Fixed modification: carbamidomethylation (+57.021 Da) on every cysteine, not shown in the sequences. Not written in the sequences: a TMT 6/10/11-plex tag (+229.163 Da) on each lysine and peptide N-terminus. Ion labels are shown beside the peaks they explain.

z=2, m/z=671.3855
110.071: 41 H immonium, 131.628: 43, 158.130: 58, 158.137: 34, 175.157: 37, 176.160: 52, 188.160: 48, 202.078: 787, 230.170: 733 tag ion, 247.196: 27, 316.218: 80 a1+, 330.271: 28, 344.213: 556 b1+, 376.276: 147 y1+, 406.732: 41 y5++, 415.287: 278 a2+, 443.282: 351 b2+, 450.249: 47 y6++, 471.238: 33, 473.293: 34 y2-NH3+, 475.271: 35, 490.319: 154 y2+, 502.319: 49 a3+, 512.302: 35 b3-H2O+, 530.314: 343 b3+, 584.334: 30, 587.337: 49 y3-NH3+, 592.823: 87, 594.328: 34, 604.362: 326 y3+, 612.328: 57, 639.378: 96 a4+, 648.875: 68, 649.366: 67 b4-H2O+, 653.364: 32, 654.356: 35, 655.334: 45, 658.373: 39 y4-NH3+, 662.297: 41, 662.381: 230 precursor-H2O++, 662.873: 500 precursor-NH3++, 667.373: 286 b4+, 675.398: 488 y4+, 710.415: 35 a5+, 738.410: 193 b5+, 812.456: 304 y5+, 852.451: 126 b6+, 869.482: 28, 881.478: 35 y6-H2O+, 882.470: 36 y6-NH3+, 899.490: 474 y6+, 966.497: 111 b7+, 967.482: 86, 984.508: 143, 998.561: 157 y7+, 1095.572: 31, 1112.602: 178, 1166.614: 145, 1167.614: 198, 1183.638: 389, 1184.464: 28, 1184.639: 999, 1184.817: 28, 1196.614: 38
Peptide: NVSHANNK
How sure: 99%
Modifications: only the fixed ones | Precursor error: -0.1 ppm | From protein: Large ribosomal subunit protein bL28 (rpmB, A0A1Z3W4J5) | Observed mass: 1340.756 Da | Peptide ends: one end was not made by the enzyme | Order not shown by the fragments: none

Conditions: The sample derives from Chryseobacterium sp. P567. Enzyme: trypsin. Fragmentation was carried out by HCD, with Orbitrap Exploris 480 as the instrument.